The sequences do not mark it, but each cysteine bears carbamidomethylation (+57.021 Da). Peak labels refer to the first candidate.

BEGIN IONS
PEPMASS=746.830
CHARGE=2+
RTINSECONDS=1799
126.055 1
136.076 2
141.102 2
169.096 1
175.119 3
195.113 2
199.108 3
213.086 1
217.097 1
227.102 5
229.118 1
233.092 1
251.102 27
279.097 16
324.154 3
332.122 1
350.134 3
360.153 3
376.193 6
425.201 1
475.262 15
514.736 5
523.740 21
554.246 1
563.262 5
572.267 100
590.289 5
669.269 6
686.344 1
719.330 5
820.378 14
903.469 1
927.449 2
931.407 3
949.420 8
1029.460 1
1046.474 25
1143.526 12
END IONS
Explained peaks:
- y1 +R, 175.119
- y3 +SN, 376.193
- y4 +V, 475.262
- y5 +D, 590.289
- y6 +E, 719.330
- y7 +T, 820.378
- y8 +E, 949.420
- y9 +P, 1046.474
- y9++, 523.740
- y10 +P, 1143.526
- y10++, 572.267
- b2 +N(+0.98)Y, 279.097
- b3 +A, 350.134
- y8-H2O, 931.407
- y9-H2O++, 514.736
- y10-H2O++, 563.262
- b3-H2O, 332.122
- a2, 251.102
- AP-CO internal, 141.102
- AP internal, 169.096
- PP internal, 195.113
- PE-CO internal, 199.108
- PE internal, 227.102
- PPE internal, 324.154
- PPET internal, 425.201
- PPETE internal, 554.246
- PPETED internal, 669.269
- immonium Y, 136.076
Peptide call: N(+0.98)YAPPETEDVSNR
Chance of being right: 99%
PTMs: deamidation on N1
Formula: C62H93N17O26
Calculated monoisotopic mass: 1491.6478 Da
Bond coverage: 10 of 12
Taxon: Homo sapiens

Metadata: Source species: Homo sapiens. Method used for fragmentation: HCD.